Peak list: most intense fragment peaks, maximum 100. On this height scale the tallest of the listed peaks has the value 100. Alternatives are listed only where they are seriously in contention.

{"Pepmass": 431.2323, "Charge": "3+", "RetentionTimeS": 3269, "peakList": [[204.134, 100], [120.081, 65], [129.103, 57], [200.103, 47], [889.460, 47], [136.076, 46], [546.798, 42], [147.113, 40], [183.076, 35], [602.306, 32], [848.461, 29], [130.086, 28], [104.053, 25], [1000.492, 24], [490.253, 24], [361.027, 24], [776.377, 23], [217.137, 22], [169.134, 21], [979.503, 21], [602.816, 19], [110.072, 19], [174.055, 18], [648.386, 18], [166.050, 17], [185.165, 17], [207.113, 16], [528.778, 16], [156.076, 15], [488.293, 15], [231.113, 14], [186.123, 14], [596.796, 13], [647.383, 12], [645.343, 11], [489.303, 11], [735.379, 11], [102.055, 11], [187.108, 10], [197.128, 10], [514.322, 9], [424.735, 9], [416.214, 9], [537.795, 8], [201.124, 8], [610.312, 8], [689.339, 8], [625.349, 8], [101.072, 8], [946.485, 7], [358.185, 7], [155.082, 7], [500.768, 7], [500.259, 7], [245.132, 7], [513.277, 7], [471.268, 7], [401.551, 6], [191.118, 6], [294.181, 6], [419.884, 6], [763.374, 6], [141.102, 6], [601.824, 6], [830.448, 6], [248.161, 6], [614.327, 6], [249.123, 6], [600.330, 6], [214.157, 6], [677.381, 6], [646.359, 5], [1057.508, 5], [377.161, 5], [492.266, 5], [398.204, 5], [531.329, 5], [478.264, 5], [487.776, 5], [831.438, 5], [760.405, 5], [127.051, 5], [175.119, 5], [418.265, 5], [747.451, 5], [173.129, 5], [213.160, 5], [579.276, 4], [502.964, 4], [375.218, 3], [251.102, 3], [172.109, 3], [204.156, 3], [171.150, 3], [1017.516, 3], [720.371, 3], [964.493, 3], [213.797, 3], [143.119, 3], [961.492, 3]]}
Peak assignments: 147.113 = y1, 204.134 = y2, 416.214 = y4, 579.276 = y5, 735.379 = y6, 848.461 = y7, 424.735 = y7^2, 979.503 = y8, 490.253 = y8^2, 546.798 = y9^2, 200.103 = b2, 129.103 = y1-H2O, 130.086 = y1-NH3, 186.123 = y2-H2O, 187.108 = y2-NH3, 398.204 = y4-H2O, 830.448 = y7-H2O, 831.438 = y7-NH3, 961.492 = y8-H2O, 537.795 = y9-H2O^2, 601.824 = y10-H2O^2, 183.076 = b2-NH3, 478.264 = b8-H2O^2, 172.109 = a2, 217.137 = internal LM-CO, 245.132 = internal LM, 101.072 = imm Q, 104.053 = imm M, 136.076 = imm Y
Match: AQLMLRYPDGK, probability 0.99
PTMs: none
Chemical formula: C57H94N16O16S
Mass error: -0.3 ppm
Bonds covered: 8 of 10
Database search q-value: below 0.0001
Protein: UBX domain-containing protein 7 (Ubxn7, Q6P5G6)
Location: 391-401
Precursor neutral mass: 1290.675 Da
Order not fixed by the main ion series: A1-Q2, P8-D9

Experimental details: In terms of species, the sample is from Mus musculus. The sample: strain: C57BL/10J; extract: SDS lysate, MED FASP LysC and trypsin digest. Digestion was done with trypsin. Spectra were recorded on Q Exactive HF using HCD fragmentation.